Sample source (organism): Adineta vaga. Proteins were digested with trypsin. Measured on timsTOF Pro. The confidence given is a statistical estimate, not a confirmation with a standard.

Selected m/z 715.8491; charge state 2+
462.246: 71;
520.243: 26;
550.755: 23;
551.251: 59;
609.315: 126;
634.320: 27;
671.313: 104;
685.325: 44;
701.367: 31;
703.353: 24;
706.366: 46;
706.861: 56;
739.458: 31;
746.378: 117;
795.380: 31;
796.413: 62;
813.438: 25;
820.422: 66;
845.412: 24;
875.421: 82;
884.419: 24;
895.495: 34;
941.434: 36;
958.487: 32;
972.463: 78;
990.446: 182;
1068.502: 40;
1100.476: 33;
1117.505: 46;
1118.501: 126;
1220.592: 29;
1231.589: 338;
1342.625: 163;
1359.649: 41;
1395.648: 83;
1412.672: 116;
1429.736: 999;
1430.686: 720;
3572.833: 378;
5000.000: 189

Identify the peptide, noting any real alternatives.
AQLQDEHFWTR (almost certain, 99%)

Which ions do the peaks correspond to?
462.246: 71 [y3];
520.243: 26 [?];
550.755: 23 [y8-H2O++];
551.251: 59 [?];
609.315: 126 [y4];
634.320: 27 [?];
671.313: 104 [y10-H2O++];
685.325: 44 [b6];
701.367: 31 [?];
703.353: 24 [?];
706.366: 46 [?];
706.861: 56 [?];
739.458: 31 [?];
746.378: 117 [y5];
795.380: 31 [?];
796.413: 62 [?];
813.438: 25 [?];
820.422: 66 [?];
845.412: 24 [?];
875.421: 82 [y6];
884.419: 24 [?];
895.495: 34 [?];
941.434: 36 [?];
958.487: 32 [?];
972.463: 78 [?];
990.446: 182 [y7];
1068.502: 40 [?];
1100.476: 33 [?];
1117.505: 46 [?];
1118.501: 126 [y8];
1220.592: 29 [?];
1231.589: 338 [y9];
1342.625: 163 [y10-NH3];
1359.649: 41 [y10];
1395.648: 83 [?];
1412.672: 116 [?];
1429.736: 999 [?];
1430.686: 720 [precursor];
3572.833: 378 [?];
5000.000: 189 [?]

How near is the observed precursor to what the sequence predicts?
Referenced to the computed m/z of 715.8442, the error is +6.8 ppm.